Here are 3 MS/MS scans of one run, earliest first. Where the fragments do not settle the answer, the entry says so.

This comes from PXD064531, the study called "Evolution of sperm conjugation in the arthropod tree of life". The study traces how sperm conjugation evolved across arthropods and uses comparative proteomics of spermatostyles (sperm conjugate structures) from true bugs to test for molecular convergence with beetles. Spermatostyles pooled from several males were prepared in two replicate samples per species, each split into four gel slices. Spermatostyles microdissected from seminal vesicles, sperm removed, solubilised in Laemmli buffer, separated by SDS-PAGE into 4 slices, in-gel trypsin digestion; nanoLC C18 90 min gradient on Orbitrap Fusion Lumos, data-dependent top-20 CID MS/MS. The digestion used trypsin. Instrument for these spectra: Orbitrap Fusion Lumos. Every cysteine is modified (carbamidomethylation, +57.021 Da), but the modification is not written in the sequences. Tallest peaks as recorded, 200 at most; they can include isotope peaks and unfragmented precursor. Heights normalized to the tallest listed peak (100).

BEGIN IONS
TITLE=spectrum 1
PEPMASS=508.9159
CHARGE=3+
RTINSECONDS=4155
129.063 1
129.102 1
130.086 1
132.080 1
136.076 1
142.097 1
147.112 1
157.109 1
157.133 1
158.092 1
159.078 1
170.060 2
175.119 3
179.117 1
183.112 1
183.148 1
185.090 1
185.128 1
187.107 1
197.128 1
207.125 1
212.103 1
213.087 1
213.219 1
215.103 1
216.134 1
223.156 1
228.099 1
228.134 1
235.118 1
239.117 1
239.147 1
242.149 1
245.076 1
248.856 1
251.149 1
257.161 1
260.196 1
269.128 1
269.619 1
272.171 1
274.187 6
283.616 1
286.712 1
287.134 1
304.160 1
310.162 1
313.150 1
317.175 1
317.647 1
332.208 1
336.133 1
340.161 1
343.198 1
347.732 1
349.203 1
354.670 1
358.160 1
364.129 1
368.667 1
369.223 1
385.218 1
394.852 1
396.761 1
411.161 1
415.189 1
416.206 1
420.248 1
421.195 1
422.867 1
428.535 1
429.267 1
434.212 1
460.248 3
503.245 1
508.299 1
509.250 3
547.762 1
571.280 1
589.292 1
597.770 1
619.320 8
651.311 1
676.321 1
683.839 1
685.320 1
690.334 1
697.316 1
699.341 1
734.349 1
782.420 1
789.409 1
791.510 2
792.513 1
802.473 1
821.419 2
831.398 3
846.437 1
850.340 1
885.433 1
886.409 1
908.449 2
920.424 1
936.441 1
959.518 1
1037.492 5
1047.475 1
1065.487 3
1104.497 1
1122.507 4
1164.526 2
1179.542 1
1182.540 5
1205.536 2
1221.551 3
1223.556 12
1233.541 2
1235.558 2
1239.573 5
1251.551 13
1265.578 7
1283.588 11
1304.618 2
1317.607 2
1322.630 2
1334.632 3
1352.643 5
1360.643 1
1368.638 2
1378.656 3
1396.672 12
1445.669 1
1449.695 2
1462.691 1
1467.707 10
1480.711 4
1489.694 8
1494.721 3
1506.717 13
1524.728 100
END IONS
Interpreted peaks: -
Possible peptides: unassigned

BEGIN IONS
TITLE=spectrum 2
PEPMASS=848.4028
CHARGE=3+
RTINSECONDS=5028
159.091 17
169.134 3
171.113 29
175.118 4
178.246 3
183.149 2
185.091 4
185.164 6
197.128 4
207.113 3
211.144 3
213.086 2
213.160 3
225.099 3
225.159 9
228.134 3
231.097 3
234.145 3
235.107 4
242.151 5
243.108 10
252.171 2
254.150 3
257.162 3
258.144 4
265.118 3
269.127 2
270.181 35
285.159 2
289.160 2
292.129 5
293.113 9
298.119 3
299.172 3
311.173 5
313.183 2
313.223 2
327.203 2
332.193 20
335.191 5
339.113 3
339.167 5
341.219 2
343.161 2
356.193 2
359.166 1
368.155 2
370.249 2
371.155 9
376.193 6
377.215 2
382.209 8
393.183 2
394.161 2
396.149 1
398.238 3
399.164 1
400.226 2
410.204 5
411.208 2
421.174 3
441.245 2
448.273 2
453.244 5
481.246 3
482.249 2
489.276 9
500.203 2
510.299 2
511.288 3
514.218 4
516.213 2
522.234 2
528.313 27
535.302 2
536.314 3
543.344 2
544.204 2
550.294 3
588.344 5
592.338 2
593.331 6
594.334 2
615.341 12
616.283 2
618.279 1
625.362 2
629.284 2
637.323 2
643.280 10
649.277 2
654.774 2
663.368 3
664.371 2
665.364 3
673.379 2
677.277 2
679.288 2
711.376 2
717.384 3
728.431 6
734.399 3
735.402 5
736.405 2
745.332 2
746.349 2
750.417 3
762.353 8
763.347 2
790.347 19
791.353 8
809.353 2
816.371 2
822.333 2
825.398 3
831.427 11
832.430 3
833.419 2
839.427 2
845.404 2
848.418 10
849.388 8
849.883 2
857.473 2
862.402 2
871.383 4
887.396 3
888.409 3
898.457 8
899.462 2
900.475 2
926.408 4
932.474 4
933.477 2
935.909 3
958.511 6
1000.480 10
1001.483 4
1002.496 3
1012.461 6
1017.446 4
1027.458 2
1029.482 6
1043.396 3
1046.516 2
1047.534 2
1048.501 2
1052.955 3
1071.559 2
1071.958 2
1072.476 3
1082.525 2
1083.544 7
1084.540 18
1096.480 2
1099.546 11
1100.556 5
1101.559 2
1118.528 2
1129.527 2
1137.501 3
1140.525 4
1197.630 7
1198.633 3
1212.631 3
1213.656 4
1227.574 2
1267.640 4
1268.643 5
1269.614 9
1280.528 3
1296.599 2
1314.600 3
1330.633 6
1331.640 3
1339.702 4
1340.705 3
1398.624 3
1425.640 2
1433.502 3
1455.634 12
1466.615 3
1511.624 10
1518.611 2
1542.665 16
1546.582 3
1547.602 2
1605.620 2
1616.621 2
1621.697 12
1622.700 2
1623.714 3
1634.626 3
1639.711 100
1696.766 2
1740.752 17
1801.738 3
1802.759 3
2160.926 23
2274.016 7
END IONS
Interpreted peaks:
- int. PV-CO, 169.134
- b2, 171.113
- int. PS, 185.091
- int. LV-CO, 185.164
- int. PV, 197.128
- int. AY-CO, 207.113
- int. ET-H2O, 213.086
- int. LV, 213.160
- int. ET, 231.097
- int. AY, 235.107
- int. IGA, 242.151
- b3-H2O, 252.171
- int. PVG, 254.150
- y2-NH3, 258.144
- int. YE-CO, 265.118
- b3, 270.181
- int. GAY, 292.129
- int. YE, 293.113
- y6-H2O^2, 299.172
- y3, 332.193
- int. VIGA, 341.219
- int. TPSG, 343.161
- int. PVGQ, 382.209
- int. YET, 394.161
- y5-NH3, 511.288
- y5, 528.313
- y6, 615.341
- y7, 728.431
- y8, 857.473
- y17-H2O^2, 926.408
- y9, 958.511
- y20-H2O^2, 1071.958
- y20-NH3^2, 1072.476
- y10, 1118.528
- y21^2, 1137.501
- b13, 1296.599
- y12, 1398.624
- b14, 1425.640
- y13, 1455.634
- y14, 1542.665
- y15-H2O, 1621.697
- y15-H2O iso1, 1622.700
- y15-H2O iso2, 1623.714
- y15, 1639.711
- y16, 1740.752
- y20, 2160.926
- y21, 2274.016
Possible peptides:
#1 GLVIGAYETPSGEECTELSPVGQK + a sodium ion in place of a proton (+21.982 Da) (site open)	0.90

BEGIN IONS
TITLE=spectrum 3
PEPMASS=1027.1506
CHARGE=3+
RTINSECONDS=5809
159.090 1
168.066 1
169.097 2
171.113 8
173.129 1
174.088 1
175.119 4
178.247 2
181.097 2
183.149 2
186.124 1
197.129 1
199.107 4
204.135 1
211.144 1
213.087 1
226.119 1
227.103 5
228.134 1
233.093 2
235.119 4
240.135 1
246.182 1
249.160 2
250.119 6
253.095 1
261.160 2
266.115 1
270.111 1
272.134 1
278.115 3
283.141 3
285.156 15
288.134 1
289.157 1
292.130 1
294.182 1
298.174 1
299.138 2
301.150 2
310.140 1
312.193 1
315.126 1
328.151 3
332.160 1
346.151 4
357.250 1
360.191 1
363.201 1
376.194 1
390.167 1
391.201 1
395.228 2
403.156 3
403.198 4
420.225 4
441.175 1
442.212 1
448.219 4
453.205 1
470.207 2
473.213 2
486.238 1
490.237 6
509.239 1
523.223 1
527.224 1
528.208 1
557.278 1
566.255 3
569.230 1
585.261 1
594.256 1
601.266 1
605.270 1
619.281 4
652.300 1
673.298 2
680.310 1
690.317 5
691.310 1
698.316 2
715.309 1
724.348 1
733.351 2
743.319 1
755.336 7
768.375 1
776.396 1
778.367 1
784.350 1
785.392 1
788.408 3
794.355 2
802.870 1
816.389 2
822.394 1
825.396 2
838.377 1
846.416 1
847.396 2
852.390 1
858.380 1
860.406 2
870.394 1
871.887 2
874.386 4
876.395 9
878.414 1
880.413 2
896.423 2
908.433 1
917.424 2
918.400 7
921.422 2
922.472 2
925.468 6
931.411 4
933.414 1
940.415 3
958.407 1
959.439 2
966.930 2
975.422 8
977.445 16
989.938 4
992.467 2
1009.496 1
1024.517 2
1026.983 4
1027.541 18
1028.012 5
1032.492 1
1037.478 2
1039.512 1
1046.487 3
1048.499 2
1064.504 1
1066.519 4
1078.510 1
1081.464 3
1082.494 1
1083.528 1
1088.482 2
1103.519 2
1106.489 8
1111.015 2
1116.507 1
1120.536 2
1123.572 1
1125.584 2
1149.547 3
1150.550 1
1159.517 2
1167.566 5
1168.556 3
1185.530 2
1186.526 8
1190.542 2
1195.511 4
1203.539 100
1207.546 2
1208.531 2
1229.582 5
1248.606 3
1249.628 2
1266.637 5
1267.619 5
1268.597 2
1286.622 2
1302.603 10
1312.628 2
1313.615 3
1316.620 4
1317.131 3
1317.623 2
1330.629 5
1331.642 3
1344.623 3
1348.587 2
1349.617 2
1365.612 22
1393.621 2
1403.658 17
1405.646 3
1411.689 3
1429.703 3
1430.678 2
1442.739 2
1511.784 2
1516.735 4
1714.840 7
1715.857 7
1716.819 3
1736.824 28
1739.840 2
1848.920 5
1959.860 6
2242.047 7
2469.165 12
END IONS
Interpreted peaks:
- Imm-W, 159.090
- b2, 171.113
- y1, 175.119
- int. PT-H2O, 181.097
- int. VP, 197.129
- int. PT, 199.107
- int. DP, 213.087
- int. PE, 227.103
- int. IN, 228.134
- int. NY-CO, 250.119
- y2-NH3, 272.134
- int. NY, 278.115
- b3, 285.156
- int. TW, 288.134
- int. PTI-H2O, 294.182
- int. TVP, 298.174
- y5^2, 310.140
- int. PTI, 312.193
- int. PET, 328.151
- y3, 376.194
- int. INY, 391.201
- a4, 420.225
- int. NYY, 441.175
- b4, 448.219
- y4-NH3, 473.213
- y4, 490.237
- int. D(+21.98)KFD, 528.208
- b5-NH3, 594.256
- y5-H2O, 601.266
- y5, 619.281
- y6, 690.317
- y7-H2O, 858.380
- y7, 876.395
- b16-H2O^2, 880.413
- y8-H2O, 959.439
- b9, 975.422
- y8, 977.445
- y9-H2O, 1088.482
- b10, 1103.519
- y9, 1106.489
- y10-H2O, 1185.530
- y10, 1203.539
- y11, 1302.603
- y23^2, 1316.620
- y23^2 iso1, 1317.131
- y23^2 iso2, 1317.623
- b12-NH3, 1348.587
- b12, 1365.612
- y12, 1403.658
- y13, 1516.735
- y15, 1714.840
- y15 iso1, 1715.857
- y19, 2242.047
- y22, 2469.165
Possible peptides:
#1 GINYYGGIDKFDPTITVPETWAENSNR, carrying a sodium ion in place of a proton (+21.982 Da) at an undetermined site	0.90